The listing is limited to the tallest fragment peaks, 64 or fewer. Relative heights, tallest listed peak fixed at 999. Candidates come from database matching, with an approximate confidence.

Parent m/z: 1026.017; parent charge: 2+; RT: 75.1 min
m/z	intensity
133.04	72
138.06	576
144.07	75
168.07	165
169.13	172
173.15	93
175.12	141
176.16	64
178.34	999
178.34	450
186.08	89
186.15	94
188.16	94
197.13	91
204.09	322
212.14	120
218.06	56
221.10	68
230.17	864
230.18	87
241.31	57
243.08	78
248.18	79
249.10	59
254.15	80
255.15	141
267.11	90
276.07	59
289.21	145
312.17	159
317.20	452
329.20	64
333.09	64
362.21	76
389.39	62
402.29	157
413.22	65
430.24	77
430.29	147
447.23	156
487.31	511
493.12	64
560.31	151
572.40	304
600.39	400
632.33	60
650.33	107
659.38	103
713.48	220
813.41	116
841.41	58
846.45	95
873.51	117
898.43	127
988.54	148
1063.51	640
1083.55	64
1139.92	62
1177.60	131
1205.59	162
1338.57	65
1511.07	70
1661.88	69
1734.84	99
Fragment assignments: [(133.04, "immonium C(cam)"), (175.12, "y(1)"), (230.17, "cleaved tag"), (254.15, "PVG internal"), (255.15, "y(2)-NH3"), (289.21, "a(1)"), (312.17, "y(3)-NH3"), (317.20, "b(1)"), (329.20, "y(3)"), (333.09, "C[Carbamidomethyl]DG internal"), (402.29, "a(2)"), (413.22, "y(4)-NH3"), (430.24, "y(4)"), (430.29, "b(2)"), (487.31, "b(3)"), (493.12, "C[Carbamidomethyl]DGC[Carbamidomethyl] internal"), (572.40, "a(4)"), (600.39, "b(4)"), (650.33, "y(6)"), (713.48, "b(5)"), (846.45, "y(8)"), (873.51, "b(6)"), (988.54, "b(7)"), (1063.51, "y(10)"), (1177.60, "a(9)"), (1205.59, "b(9)"), (1338.57, "y(12)"), (1734.84, "y(16)")]
Suggested sequence: [TMT6plex]-SLGLIC[Carbamidomethyl]DGC[Carbamidomethyl]PVGYTGPR
Confidence: 99%
Other possibilities: none
Theoretical neutral mass: 2050.0179 Da
Share of listed intensity explained: 52%
Bonds covered: 12 of 16
Source protein: Laminin subunit alpha-2 (LAMA2, P24043)
Location: 827-843
Species: Homo sapiens
Observed mass: 2050.019 Da

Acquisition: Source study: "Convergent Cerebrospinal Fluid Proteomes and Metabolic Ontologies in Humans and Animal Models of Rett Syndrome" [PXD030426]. The study covers Homo sapiens and Rattus norvegicus. The sample was digested using trypsin. Instrument = Orbitrap Fusion Lumos; fragmentation = HCD.